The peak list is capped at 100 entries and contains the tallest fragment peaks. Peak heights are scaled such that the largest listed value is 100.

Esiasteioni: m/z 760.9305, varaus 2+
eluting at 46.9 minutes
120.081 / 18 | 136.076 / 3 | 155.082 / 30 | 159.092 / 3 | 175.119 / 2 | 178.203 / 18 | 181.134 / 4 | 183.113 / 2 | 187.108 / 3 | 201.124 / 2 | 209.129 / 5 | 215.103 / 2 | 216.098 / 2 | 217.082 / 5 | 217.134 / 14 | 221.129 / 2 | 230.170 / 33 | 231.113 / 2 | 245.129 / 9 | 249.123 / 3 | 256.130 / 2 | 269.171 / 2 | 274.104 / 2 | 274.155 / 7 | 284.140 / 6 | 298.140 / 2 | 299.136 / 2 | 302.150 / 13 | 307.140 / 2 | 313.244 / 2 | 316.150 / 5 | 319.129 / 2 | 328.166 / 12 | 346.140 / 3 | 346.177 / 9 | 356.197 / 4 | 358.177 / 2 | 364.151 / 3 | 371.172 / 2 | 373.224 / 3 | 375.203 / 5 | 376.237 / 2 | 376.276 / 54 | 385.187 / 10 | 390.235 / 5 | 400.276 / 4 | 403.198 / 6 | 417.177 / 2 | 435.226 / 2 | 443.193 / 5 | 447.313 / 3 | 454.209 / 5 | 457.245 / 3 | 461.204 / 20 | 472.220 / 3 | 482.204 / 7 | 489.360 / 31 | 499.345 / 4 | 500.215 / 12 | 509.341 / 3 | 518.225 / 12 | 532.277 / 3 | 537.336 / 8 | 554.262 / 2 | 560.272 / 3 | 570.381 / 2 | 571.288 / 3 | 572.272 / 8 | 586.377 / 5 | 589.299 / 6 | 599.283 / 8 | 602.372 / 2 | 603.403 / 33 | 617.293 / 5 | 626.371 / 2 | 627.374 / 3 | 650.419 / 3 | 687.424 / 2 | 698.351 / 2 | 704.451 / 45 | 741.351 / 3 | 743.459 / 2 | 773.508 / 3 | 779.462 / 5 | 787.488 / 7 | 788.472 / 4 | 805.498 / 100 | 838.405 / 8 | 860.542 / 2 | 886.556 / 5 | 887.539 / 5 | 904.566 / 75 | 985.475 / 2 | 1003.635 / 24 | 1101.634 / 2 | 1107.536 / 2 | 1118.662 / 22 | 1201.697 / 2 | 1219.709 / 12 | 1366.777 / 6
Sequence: GPFTDVVTTNLK(tmt)
Probability: 99%
PTMs: a TMT 6/10/11-plex tag on K12 | Elemental formula: C66[13C]4H114N15[15N]O21 | Calculated monoisotopic mass: 1519.8449 Da | Measured neutral mass: 1519.846 Da
Fragment matches: y_5 805.498; y_6 904.566; y_1 376.276; y_4 704.451; whole tag 230.170; y_3 603.403; y_2 489.360; b_2 155.082; y_7 1003.635; y_8 1118.662; internal PFTD 461.204; imm(F) 120.081; internal PF-CO 217.134; b_3 302.150; y_9 1219.709; b_5 518.225; internal PFT-H2O 328.166; b_5-H2O 500.215; b_4-H2O 385.187; internal PFT 346.177; internal PF 245.129; b_6-H2O 599.283; y_5-H2O 787.488; a_3 274.155; y_10 1366.777; a_6 589.299; b_4 403.198; b_3-H2O 284.140; a_4 375.203; y_6-H2O 886.556; y_6-NH3 887.539; internal TDV 316.150; internal TD 217.082; y_3-NH3 586.377; b_6 617.293; y_5-NH3 788.472; internal FTD-H2O 346.140; internal FTD 364.151; internal FT 249.123; internal DV-CO 187.108; internal PFTDV 560.272; internal VT 201.124; internal TN 216.098; internal VT-H2O 183.113; internal FT-H2O 231.113; y_9-H2O 1201.697; y_4-NH3 687.424; internal DV 215.103; y_8-NH3 1101.634; internal FT-CO 221.129; internal TDV-H2O 298.140; b_7-H2O 698.351

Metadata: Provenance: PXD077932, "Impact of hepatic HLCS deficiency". The sample is from Mus musculus. The sample: run type: fraction series; material: liver; genotype: Hlcs floxed; time: 24 h fasted; tmt mix: eGFP-injected control and iCre-injected Hlcs liver knockout; fraction: 2. Peptides were generated by digestion with trypsin. Peptides were fragmented with HCD and the spectra were recorded on Orbitrap Fusion Lumos.